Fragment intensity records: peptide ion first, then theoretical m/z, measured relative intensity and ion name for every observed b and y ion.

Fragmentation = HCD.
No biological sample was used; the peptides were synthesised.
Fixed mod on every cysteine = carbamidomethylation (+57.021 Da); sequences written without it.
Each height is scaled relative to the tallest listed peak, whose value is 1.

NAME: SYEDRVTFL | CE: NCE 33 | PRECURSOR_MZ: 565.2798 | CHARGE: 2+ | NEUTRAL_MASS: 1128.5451
#m/e,rel_int,Annotation
132.102,0.346,y1
251.103,0.179,b2
279.170,0.269,y2
635.388,0.115,y5
651.273,0.179,b5
851.389,0.321,b7
879.457,1.000,y7
998.458,0.218,b8
END

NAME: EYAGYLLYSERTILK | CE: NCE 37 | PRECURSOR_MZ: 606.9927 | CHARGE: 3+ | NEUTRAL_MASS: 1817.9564
#m/e,rel_int,Annotation
147.113,0.290,y1
260.197,0.220,y2
293.113,0.070,b2
423.756,0.050,y7++
474.329,0.020,y4
505.287,0.210,y8++
561.830,0.310,y9++
618.372,0.300,y10++
630.430,0.070,y5
699.903,0.070,y11++
728.414,0.180,y12++
759.472,0.080,y6
763.932,0.100,y13++
845.464,0.020,y14++
846.504,0.570,y7
1009.568,1.000,y8
1122.652,0.500,y9
1235.736,0.120,y10
END

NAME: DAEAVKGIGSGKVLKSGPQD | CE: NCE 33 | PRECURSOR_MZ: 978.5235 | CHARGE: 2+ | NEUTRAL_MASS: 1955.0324
#m/e,rel_int,Annotation
187.071,0.184,b2
262.103,0.034,y2
316.114,0.575,b3
359.156,0.345,y3
387.151,1.000,b4
416.178,0.115,y4
486.219,0.230,b5
503.210,0.103,y5
614.314,0.034,b6
631.305,0.310,y6
643.359,0.011,y13++
663.375,0.023,b14++
671.336,0.253,b7
671.870,0.057,y14++
727.422,0.103,b15++
735.917,0.299,y15++
744.389,0.207,y7
770.938,0.023,b16++
784.420,0.161,b8
785.452,0.126,y16++
799.449,0.034,b17++
820.970,0.092,y17++
843.457,0.092,y8
885.491,0.034,y18++
912.005,0.126,b19++
921.010,0.172,y19++
971.552,0.034,y9
1028.573,0.080,y10
1113.590,0.057,b12
1115.605,0.069,y11
1172.627,0.345,y12
1212.658,0.057,b13
1285.711,0.080,y13
1325.742,0.115,b14
1342.733,0.368,y14
1453.837,0.092,b15
1470.828,0.184,y15
1540.869,0.023,b16
1569.896,0.046,y16
1597.891,0.034,b17
END

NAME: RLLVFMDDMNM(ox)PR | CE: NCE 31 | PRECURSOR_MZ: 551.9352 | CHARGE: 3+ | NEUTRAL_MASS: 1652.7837
#m/e,rel_int,Annotation
175.119,0.070,y1
270.192,0.010,b2
272.172,0.270,y2
332.649,0.030,y5++
383.277,0.150,b3
419.207,0.100,y3
482.345,0.670,b4
533.250,0.430,y4
629.413,1.000,b5
664.291,0.170,y5
760.454,0.140,b6
779.317,0.210,y6
875.481,0.100,b7
894.344,0.350,y7
990.508,0.270,b8
1025.385,0.060,y8
1121.548,0.010,b9
END

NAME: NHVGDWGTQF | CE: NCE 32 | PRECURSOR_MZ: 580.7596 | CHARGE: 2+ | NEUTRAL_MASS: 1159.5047
#m/e,rel_int,Annotation
166.086,0.830,y1
252.109,1.000,b2
294.145,0.200,y2
351.178,0.690,b3
355.156,0.040,b6++
383.667,0.060,b7++
395.193,0.030,y3
408.199,0.120,b4
434.191,0.230,b8++
523.226,0.660,b5
709.305,0.470,b6
766.327,0.890,b7
867.374,0.320,b8
995.433,0.180,b9
END

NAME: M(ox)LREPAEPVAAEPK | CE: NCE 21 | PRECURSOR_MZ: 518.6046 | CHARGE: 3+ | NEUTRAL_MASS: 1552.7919
#m/e,rel_int,Annotation
244.166,0.050,y2
322.165,0.050,b5++
356.205,1.000,y7++
357.684,0.160,b6++
373.208,0.020,y3
420.727,0.020,y8++
422.205,0.490,b7++
444.245,0.040,y4
470.731,0.110,b8++
515.282,0.170,y5
520.266,0.040,b9++
546.270,0.030,b4
555.784,0.020,b10++
614.351,0.060,y6
647.344,0.020,y12++
711.404,0.450,y7
714.360,0.140,b6
840.446,0.030,y8
843.403,0.400,b7
END

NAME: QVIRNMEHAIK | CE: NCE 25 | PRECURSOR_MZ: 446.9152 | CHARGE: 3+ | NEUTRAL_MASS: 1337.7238
#m/e,rel_int,Annotation
147.113,0.818,y1
234.650,0.182,y4++
260.197,0.182,y2
331.234,0.182,y3
436.226,0.091,b7++
468.293,0.273,y4
499.764,0.273,y8++
504.756,0.182,b8++
540.274,0.273,b9++
556.306,1.000,y9++
596.816,0.091,b10++
597.336,0.182,y5
605.840,0.364,y10++
END

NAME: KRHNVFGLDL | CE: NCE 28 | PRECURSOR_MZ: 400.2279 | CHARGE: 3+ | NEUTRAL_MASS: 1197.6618
#m/e,rel_int,Annotation
132.102,0.880,y1
247.129,0.280,y2
268.656,0.020,b4++
285.203,0.040,b2
318.190,0.200,b5++
391.725,0.250,b6++
417.234,0.010,y4
420.235,0.770,b7++
422.262,0.040,b3
476.777,0.560,b8++
534.291,1.000,b9++
536.305,0.100,b4
635.374,0.290,b5
782.442,0.060,b6
839.464,0.180,b7
END

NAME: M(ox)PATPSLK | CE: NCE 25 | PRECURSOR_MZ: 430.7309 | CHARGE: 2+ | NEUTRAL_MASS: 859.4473
#m/e,rel_int,Annotation
147.113,0.382,y1
245.095,0.338,b2
260.197,0.088,y2
316.133,0.206,b3
347.229,0.074,y3
357.213,0.632,y7++
417.180,0.162,b4
444.282,0.750,y4
545.329,0.515,y5
601.265,0.074,b6
616.366,0.779,y6
713.419,1.000,y7
END

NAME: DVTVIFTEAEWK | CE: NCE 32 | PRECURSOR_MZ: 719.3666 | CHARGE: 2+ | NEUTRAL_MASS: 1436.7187
#m/e,rel_int,Annotation
147.113,0.079,y1
215.103,0.566,b2
316.150,0.684,b3
333.192,0.513,y2
415.219,0.290,b4
462.235,0.132,y3
528.303,0.053,b5
533.272,0.263,y4
662.314,0.158,y5
763.362,0.434,y6
910.430,1.000,y7
1023.515,1.000,y8
1122.583,0.237,y9
1223.631,0.237,y10
END

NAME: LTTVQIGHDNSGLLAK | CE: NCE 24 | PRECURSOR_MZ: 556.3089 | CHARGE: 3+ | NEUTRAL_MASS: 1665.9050
#m/e,rel_int,Annotation
147.113,0.030,y1
215.139,0.320,b2
218.150,0.040,y2
316.187,0.010,b3
331.234,0.020,y3
477.754,0.020,y9++
506.265,0.080,y10++
562.807,0.100,y11++
626.836,0.210,y12++
676.370,0.200,y13++
702.414,0.010,y7
726.894,1.000,y14++
777.418,0.360,y15++
817.441,0.020,y8
954.500,0.010,y9
1011.522,0.040,y10
1124.606,0.020,y11
END

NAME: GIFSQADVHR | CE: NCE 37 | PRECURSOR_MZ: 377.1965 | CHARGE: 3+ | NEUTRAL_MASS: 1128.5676
#m/e,rel_int,Annotation
156.593,0.050,y2++
171.113,0.150,b2
175.119,1.000,y1
206.127,0.070,y3++
263.640,0.040,y4++
299.159,0.020,y5++
312.178,0.410,y2
411.246,0.870,y3
526.273,0.400,y4
533.272,0.010,b5
597.310,0.630,y5
725.369,0.150,y6
812.401,0.190,y7
END